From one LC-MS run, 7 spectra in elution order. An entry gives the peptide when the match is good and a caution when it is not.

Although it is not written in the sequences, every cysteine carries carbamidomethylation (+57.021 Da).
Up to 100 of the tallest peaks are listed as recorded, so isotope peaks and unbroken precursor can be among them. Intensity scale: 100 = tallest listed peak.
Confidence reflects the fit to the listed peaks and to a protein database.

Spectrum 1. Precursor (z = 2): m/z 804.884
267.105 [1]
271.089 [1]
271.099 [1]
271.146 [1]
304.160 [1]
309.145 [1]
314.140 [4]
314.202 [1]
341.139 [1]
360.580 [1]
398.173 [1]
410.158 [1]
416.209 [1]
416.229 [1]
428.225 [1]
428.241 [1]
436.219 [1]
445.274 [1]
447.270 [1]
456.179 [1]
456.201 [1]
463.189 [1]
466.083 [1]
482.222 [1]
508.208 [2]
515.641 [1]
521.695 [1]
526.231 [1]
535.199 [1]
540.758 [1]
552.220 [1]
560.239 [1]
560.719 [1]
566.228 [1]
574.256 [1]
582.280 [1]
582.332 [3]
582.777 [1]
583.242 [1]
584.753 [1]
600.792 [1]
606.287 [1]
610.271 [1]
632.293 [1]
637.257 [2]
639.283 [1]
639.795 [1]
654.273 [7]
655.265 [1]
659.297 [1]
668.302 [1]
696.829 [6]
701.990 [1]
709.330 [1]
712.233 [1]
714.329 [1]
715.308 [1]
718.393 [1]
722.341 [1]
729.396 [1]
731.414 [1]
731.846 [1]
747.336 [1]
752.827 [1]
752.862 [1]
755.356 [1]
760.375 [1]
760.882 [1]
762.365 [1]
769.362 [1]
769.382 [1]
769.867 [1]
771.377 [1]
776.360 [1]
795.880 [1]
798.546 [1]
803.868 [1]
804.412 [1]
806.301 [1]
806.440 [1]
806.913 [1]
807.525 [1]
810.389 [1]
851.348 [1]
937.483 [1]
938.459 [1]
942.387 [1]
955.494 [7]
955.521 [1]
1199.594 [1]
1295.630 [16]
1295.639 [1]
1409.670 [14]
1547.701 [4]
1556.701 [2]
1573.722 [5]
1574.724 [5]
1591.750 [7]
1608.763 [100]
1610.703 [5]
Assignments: precursor 1608.763, y(12) 1409.670, y(8) 955.494, b(6) 654.273, y(12)-NH3++ 696.829, b(3) 314.140, y(5) 582.332, b(6)-NH3 637.257, b(5)-NH3 508.208, b(13)++ 731.846, y(13)++ 13C 769.867, y(6) 729.396, y(11)-NH3++ 639.795, y(11) 1295.639, y(13)++ 769.362, y(13)-H2O++ 760.375, precursor-H2O++ 795.880, int(PEFHQ) 639.283, y(4)-NH3 428.241, y(8)-H2O 937.483, y(13)-H2O++ 13C 760.882, y(4) 445.274, y(8)-NH3 938.459
Putative peptide: AQNPNEPEFHQAVK (probable)

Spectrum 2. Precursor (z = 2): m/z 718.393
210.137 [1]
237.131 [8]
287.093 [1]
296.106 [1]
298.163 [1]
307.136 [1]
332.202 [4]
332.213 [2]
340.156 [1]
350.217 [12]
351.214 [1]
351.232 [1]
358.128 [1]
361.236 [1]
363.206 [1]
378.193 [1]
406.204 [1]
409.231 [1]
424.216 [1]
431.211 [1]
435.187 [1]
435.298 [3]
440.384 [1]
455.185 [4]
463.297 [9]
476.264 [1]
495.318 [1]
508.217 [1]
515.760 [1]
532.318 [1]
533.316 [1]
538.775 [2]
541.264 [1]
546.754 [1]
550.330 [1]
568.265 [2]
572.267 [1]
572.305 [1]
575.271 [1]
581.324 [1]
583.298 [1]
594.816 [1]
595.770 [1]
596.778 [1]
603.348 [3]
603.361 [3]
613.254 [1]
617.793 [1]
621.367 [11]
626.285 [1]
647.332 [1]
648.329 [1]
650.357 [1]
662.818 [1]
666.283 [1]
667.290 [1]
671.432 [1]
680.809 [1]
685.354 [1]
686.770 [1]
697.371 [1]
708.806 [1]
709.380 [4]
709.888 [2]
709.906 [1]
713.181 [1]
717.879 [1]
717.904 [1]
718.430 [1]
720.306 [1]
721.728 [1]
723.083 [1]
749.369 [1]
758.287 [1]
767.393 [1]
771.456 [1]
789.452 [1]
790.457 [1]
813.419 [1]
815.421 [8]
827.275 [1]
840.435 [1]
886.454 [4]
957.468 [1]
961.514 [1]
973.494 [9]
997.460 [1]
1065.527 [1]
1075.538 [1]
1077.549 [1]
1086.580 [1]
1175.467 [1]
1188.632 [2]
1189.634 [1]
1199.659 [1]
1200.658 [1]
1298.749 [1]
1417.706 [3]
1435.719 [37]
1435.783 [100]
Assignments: precursor 1435.783, b(3) 350.217, b(6) 621.367, b(4) 463.297, y(10) 973.494, y(8) 815.421, b(2) 237.131, b(3)-H2O 332.202, y(9) 886.454, int(PAGND) 455.185, precursor-H2O++ 709.380, b(6)-H2O 603.361, precursor-H2O++ 13C 709.888, int(PAGNDL) 568.265, b(12) 1188.632, b(5) 550.330, y(5)-H2O 572.305, y(11) 1086.580, y(6) 647.332, b(13)-NH3++ 650.357, b(12) 13C 1189.634, y(12) 1199.659, b(11) 1075.538, b(12)++ 594.816, b(8) 789.452, y(4) 476.264, b(5)-H2O 532.318, b(8)-H2O 771.456
Putative peptide: HVIISAPAGNDLKT (confident)

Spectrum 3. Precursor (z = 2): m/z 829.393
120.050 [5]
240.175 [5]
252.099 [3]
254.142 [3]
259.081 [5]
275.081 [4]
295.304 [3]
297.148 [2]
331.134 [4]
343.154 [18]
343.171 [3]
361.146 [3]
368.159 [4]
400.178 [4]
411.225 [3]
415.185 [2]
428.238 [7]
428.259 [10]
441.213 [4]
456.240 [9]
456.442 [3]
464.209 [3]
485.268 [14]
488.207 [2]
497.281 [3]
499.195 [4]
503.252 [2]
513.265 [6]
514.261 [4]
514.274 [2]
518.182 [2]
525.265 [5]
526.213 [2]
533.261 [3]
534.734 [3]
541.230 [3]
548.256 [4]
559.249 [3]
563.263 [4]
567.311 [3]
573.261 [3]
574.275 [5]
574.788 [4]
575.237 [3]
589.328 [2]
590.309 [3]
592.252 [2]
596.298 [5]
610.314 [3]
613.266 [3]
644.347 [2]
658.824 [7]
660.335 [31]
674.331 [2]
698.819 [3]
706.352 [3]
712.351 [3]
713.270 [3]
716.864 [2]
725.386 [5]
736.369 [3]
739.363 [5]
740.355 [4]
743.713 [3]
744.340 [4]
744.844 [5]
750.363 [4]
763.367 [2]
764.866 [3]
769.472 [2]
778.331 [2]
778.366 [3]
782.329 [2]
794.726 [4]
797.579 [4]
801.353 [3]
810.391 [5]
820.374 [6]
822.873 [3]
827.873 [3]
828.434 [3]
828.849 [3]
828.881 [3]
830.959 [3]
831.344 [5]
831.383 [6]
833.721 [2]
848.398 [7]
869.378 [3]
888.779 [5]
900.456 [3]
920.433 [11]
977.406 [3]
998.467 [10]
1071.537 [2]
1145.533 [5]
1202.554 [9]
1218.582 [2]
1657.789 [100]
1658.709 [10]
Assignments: precursor 1657.789, y(6) 660.335, b(4) 343.154, a(6) 485.268, b(11) 998.467, b(5) 456.240, y(12) 1202.554, y(8) 848.398, b(6) 513.265, y(8)-NH3 831.383, y(11) 1145.533, y(15)++ 13C 744.844, b(8) 739.363, b(9) 810.391, y(15)++ 744.340, b(7) 610.314, y(11)++ 573.261, y(4) 464.209
Putative peptide: GLGDIGPEAGMPVMEGK (confident)

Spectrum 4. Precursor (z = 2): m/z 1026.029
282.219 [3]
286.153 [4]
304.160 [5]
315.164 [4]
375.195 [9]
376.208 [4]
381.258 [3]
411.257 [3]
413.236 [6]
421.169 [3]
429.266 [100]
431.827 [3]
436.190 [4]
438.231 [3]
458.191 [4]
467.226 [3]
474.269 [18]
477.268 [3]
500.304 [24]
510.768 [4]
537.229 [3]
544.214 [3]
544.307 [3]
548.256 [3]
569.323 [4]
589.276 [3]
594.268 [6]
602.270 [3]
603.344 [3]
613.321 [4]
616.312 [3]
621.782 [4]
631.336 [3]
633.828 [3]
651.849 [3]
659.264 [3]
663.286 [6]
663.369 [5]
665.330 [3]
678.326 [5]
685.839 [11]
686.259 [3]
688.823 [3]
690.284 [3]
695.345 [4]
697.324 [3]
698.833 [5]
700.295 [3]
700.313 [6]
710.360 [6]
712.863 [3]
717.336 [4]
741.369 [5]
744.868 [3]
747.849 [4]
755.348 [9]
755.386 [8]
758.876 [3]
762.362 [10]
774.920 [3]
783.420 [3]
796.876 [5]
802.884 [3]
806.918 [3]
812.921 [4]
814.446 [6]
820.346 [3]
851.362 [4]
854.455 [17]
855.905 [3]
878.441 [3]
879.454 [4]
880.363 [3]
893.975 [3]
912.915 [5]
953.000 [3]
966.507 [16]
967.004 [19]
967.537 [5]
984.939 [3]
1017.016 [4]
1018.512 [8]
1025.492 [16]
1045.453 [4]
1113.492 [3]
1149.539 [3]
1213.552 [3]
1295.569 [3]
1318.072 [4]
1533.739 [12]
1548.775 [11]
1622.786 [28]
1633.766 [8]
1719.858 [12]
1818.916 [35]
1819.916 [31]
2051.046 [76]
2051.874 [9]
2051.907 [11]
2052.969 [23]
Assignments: y(4) 429.266, precursor 2051.046, b(17) 1818.916, b(17) 13C 1819.916, b(15) 1622.786, y(5) 500.304, b(18)++ 13C 967.004, b(5) 474.269, b(18)++ 966.507, b(14)-H2O 1533.739, b(16) 1719.858, b(13)-H2O++ 685.839, b(4) 375.195, b(3) 304.160, y(6) 663.369, precursor-H2O++ 1017.016, b(3)-H2O 286.153, y(8) 878.441, b(15)-H2O++ 802.884, y(4)-H2O 411.257
Putative peptide: GFVAVKPNCSIQSYAPVLT (probable)

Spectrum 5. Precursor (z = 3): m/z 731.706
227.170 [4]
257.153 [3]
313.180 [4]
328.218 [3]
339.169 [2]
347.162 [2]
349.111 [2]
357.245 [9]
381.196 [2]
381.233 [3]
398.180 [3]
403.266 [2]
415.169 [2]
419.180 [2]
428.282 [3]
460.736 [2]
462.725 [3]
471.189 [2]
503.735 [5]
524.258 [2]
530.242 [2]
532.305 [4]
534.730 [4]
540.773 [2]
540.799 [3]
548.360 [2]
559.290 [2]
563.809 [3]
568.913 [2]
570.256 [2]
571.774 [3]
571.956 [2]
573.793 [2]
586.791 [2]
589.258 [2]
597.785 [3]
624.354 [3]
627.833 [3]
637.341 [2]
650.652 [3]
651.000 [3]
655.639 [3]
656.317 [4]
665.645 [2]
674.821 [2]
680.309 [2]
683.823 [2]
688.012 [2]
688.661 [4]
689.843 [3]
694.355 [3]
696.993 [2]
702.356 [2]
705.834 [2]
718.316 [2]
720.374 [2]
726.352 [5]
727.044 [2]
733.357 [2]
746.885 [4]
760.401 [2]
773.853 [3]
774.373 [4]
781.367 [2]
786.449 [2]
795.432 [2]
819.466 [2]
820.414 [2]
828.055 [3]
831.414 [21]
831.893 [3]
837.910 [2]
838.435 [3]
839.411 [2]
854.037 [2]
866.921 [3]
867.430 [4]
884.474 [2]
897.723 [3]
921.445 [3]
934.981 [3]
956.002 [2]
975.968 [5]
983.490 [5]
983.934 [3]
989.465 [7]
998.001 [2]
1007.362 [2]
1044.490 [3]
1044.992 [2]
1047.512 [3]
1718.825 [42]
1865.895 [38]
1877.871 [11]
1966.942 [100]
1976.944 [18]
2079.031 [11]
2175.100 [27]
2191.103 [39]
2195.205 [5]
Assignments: y(17) 1966.942, y(15) 1718.825, y(16) 1865.895, y(14)++ 831.414, y(3) 357.245, y(11)++ 656.317, y(7) 774.373, b(5) 532.305, b(11)-H2O++ 627.833, y(8) 921.445, y(4) 428.282, b(3) 328.218
Putative peptide: IITFGPRPQDFFACN[Deamidated]APIK (possible); or IITFGPRPQ[Deamidated]DFFACNAPIK (unlikely)
The site of the modification is ambiguous.

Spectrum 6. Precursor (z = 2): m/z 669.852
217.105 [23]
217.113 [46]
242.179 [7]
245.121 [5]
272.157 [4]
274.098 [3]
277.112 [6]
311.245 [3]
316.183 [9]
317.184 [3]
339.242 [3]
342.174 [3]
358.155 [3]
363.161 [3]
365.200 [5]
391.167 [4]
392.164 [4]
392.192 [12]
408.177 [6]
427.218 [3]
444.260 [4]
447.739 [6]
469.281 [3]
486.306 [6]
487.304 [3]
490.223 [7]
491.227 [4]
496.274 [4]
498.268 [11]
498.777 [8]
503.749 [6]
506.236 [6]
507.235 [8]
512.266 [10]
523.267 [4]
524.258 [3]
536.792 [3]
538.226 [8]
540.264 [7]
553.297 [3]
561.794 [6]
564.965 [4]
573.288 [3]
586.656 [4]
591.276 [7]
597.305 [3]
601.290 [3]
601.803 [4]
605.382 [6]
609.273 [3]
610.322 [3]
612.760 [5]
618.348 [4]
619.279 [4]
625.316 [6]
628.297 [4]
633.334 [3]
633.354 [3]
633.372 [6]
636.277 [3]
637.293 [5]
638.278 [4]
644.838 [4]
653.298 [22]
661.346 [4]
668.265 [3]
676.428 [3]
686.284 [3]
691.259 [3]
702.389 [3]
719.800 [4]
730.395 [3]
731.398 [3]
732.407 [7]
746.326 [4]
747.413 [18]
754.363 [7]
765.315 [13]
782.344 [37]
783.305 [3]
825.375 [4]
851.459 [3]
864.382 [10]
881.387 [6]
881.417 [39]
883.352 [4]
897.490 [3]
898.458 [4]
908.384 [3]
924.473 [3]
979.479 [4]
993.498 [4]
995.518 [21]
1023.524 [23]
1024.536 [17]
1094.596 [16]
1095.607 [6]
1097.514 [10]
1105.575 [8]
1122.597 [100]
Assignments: b(9) 1122.597, y(2) 217.113, int(PFFNFE) 782.344, b(8) 1023.524, b(6) 747.413, b(8) 13C 1024.536, a(9) 1094.596, int(PFF) 392.192, y(9) 1097.514, b(8)++ 512.266, y(3) 316.183, b(9)-NH3 1105.575, int(FNFE) 538.226, int(NFEV) 490.223, b(9)++ 561.794, b(5) 633.372, b(7)++ 447.739, b(8)-NH3++ 503.749, int(PFFN) 506.236, a(9) 13C 1095.607, b(4) 486.306, b(6)-H2O++ 365.200, int(NFEV) 13C 491.227, b(10)-NH3++ 601.803, precursor-NH3++ 661.346, b(4)-NH3 469.281, b(9)-NH3++ 553.297, b(6)-NH3 730.395, y(3) 13C 317.184, a(3) 311.245, b(3) 339.242, y(4)-H2O 427.218, b(10)++ 610.322
Putative peptide: KIPFFNFEVPT (confident)

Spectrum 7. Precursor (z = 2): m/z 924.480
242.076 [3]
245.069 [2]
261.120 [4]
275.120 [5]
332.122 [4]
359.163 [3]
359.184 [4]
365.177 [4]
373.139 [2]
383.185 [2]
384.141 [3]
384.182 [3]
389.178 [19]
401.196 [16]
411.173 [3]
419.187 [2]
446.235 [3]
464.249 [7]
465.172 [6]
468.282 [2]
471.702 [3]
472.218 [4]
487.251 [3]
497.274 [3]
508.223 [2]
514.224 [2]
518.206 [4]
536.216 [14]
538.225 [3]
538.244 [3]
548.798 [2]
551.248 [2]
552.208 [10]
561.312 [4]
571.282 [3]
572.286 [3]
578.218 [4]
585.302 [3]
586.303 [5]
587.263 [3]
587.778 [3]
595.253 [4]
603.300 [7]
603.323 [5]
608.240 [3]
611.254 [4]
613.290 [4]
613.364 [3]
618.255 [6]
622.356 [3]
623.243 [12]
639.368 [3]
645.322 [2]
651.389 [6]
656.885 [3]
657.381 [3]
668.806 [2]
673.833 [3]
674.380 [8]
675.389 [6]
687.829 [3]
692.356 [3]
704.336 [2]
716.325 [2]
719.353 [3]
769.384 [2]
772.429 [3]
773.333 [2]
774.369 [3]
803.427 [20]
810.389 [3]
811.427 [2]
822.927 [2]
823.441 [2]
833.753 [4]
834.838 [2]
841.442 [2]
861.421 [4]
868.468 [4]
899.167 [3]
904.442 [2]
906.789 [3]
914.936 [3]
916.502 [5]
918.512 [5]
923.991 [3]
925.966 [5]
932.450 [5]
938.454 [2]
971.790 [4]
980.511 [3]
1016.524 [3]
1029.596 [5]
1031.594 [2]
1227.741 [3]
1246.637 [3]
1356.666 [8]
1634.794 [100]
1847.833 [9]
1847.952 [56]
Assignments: none made
Putative peptide: no confident match

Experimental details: Proteolysis was carried out with trypsin.